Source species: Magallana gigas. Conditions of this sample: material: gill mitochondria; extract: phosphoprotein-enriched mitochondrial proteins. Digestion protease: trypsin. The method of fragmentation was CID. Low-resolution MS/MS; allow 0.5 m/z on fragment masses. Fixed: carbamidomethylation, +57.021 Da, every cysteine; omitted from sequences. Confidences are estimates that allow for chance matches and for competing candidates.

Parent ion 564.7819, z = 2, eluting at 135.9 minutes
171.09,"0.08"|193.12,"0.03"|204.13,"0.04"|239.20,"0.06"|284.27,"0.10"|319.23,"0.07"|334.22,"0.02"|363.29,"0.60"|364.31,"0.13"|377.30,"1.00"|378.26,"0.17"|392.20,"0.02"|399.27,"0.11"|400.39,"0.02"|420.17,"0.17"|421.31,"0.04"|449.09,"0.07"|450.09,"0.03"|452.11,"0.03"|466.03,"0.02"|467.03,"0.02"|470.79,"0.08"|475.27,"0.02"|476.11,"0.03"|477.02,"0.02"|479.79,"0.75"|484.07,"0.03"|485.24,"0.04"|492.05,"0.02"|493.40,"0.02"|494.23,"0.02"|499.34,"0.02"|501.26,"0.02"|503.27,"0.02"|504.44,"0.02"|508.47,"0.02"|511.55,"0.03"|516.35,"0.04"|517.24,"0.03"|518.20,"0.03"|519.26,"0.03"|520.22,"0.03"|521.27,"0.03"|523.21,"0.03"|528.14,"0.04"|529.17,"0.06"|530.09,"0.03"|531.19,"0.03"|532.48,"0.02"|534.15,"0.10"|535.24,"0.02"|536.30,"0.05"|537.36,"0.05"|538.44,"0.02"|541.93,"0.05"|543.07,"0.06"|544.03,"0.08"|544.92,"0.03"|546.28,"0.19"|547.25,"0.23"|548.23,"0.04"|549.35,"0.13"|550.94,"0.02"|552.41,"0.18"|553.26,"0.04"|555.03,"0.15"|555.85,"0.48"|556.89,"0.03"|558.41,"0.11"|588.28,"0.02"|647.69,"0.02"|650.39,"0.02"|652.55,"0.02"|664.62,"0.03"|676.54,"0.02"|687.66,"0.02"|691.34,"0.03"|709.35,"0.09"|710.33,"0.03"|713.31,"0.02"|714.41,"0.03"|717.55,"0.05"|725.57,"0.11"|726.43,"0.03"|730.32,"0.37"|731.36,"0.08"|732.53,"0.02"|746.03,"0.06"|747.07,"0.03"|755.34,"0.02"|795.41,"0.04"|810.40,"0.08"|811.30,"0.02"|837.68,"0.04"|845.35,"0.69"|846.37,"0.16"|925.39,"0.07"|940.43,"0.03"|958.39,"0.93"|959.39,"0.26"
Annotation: y2 (204.13); y3 (319.23); y4 (420.17); y6 (730.32); y7 (845.35); y8 (958.39); y8(2+) (479.79); b2 (171.09); b4 (399.27); b6 (709.35); b7 (810.40); b8 (925.39); y5-H2O (549.35); y8-H2O (940.43); b6-H2O (691.34); b3 or y5(2+) (284.27); p-H2O(2+) (555.85); b4 M+1 (400.39); y4 M+1 (421.31); b6 M+1 (710.33); y6 M+1 (731.36); b7 M+1 (811.30); y7 M+1 (846.37); y8 M+1 (959.39)
Match: GILDYFTDGK (high)
Elemental formula: C52H77N11O17
Precursor mass error: -0.6 ppm
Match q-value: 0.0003